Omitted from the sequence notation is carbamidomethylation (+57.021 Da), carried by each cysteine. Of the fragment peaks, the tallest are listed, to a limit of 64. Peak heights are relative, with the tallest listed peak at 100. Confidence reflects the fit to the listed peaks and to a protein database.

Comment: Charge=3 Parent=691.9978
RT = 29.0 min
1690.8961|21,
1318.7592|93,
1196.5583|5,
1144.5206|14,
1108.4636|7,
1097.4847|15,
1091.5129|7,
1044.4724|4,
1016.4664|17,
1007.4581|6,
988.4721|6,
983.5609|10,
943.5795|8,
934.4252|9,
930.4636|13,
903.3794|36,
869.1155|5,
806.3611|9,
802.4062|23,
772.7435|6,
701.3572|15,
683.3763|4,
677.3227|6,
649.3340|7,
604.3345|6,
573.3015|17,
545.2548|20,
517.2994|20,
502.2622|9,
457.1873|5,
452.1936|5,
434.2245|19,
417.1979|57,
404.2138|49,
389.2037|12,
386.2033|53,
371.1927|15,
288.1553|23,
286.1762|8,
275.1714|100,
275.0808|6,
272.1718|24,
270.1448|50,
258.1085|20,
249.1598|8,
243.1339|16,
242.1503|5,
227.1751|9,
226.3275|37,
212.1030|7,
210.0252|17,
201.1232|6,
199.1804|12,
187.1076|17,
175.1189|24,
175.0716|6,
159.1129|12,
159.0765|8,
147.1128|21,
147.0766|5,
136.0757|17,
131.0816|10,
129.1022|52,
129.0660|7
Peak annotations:
131.08,a2
159.08,b2
175.12,y1
272.17,y2
452.19,b8^2
502.26,y4
573.30,y5
701.36,y6
802.41,y7
903.38,b8
930.46,y8
988.47,a9
1016.47,b9
1144.52,b10
Shortlist:
* ASEQRDTDLQQTQATEPR (very strong)
Modified residues: none; Molecular formula: C82H136N28O35; Monoisotopic mass: 2072.9723 Da; Precursor mass error: -0.3 ppm; Backbone bonds with an ion: 10 of 17; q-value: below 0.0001; Observed mass: 2072.972 Da; Order taken from the database: A1-S2, E3-D8, T15-E16

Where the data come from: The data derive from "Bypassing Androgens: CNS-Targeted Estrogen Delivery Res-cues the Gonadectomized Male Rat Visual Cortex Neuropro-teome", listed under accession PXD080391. Derived from Rattus norvegicus. Proteolysis was carried out with trypsin. What were the spectra measured on? Orbitrap Exploris 480.